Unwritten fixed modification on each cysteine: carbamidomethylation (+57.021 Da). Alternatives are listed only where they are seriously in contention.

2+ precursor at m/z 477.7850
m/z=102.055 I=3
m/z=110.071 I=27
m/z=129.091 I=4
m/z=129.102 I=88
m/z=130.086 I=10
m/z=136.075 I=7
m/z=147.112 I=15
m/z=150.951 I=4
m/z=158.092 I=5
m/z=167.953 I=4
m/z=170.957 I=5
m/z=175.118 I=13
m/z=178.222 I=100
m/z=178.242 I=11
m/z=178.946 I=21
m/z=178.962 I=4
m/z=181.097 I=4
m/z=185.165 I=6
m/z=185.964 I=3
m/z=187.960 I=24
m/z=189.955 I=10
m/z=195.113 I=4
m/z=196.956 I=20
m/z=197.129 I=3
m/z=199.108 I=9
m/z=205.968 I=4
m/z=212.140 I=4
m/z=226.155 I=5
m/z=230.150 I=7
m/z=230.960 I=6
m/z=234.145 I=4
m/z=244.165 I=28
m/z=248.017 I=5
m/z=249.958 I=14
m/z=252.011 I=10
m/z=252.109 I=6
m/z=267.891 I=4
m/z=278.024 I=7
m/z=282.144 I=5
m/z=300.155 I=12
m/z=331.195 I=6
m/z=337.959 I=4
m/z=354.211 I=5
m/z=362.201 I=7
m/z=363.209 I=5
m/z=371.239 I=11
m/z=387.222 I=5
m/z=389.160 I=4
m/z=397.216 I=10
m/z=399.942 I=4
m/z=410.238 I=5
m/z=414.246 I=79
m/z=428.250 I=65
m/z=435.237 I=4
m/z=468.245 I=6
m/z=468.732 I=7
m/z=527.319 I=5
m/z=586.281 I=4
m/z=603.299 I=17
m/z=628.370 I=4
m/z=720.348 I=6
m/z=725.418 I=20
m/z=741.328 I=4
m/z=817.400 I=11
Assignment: TKPTVPPSK
Probability correct: 0.99
Chemical formula: C43H75N11O13 | Calculated mass: 953.5546 Da | Mass error: +0.9 ppm | Matched intensity: 29% | Bond coverage: 7 of 8 | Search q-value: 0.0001 | Observed mass: 953.555 Da | Order not shown by the fragments: T1-K2
Explained peaks:
129.102 → y1-18
428.250 → b4
725.418 → y7
147.112 → y1
130.086 → y1-17
230.150 → b2
331.195 → y3
363.209 → y7(2+)
354.211 → y7-18(2+)
527.319 → b5
410.238 → b4-18
628.370 → y6
234.145 → y2
212.140 → b2-18

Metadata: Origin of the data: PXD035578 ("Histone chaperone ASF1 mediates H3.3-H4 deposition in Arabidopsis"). In terms of species, the sample is from Arabidopsis thaliana. The study asks whether the Arabidopsis histone chaperone ASF1 works with the HIRA (H3.3) or CAF-1 (H3.1) deposition pathway. Immunoprecipitation-mass spectrometry of tagged ASF1A and ASF1B from inflorescences identified interacting proteins, alongside genetic, chromatin and transcriptomic analyses of asf1 mutants. Experimental condition: strain: Col-0; method: IP-MS, 140 min gradient, Orbitrap. Enzymatic digestion was performed using trypsin. Fragmentation was done with HCD.